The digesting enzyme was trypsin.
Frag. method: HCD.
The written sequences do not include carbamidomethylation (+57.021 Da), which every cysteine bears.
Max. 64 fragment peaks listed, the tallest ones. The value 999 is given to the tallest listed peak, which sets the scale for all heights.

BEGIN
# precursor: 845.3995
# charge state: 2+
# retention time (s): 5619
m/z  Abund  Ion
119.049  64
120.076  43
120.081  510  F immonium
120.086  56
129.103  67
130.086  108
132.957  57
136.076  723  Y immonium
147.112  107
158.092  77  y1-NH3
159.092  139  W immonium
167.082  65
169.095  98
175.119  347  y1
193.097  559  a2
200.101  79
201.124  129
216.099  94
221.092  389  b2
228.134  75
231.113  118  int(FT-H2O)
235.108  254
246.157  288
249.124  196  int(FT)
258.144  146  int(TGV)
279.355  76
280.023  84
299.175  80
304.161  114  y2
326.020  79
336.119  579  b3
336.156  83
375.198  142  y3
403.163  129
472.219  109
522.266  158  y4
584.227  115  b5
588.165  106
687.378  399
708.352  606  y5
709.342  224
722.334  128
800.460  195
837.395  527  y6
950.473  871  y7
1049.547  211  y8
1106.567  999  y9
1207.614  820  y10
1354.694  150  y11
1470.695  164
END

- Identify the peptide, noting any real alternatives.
  GYDFTGVLEWFAER, probability 0.99

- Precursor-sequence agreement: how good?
  Theoretical m/z = 845.3990, thus error = +0.6 ppm.

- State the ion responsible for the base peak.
  Identity of m/z 1106.567: y9 - the last 9 residues (GVLEWFAER), charge 1+.

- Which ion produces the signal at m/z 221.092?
  For m/z 221.092, the assignment is b2: the first 2 residues (GY), charge 1+.

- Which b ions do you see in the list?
  b2, b3 and b5.